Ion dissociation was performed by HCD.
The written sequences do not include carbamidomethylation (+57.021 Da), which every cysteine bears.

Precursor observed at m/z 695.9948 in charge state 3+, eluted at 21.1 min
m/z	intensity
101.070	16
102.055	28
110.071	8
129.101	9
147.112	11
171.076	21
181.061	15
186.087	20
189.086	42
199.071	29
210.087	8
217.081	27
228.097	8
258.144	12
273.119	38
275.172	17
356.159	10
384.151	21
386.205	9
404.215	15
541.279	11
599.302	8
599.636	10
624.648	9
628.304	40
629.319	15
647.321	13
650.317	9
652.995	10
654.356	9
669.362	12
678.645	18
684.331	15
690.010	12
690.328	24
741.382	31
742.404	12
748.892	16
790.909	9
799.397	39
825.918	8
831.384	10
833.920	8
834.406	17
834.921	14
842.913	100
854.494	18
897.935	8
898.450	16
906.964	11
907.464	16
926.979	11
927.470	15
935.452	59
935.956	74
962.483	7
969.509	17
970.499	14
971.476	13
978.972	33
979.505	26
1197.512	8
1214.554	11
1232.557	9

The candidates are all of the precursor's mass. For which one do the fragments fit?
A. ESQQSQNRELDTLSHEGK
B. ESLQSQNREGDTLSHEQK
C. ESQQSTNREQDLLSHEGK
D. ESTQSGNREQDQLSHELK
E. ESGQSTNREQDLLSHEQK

Answer: E
Looking at matched b and y ions, we get 5 for A, 10 for B, 5 for C, 5 for D and 12 for E.

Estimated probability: 0.99
Assigned peaks: 147.11 -> y1 +K, 275.17 -> y2 +Q, 404.22 -> y3 +E, 541.28 -> y4 +H, 628.30 -> y5 +S, 741.38 -> y6 +L, 969.51 -> y8 +DL, 799.40 -> y13++, 842.91 -> y14++ +S, 935.45 -> y16++ +GQ, 978.97 -> y17++ +S, 217.08 -> b2 +ES, 129.10 -> y1-H2O, 258.14 -> y2-NH3, 386.21 -> y3-H2O, 833.92 -> y14-H2O++, 834.41 -> y14-NH3++, 897.94 -> y15-H2O++, 199.07 -> b2-H2O, 384.15 -> b4-H2O, 102.06 -> a1, 189.09 -> a2, 690.33 -> precursor-NH3+++, 186.09 -> int. GQ, 273.12 -> int. SGQ, 101.07 -> imm(Q), 110.07 -> imm(H), 935.96 -> y16++ isotope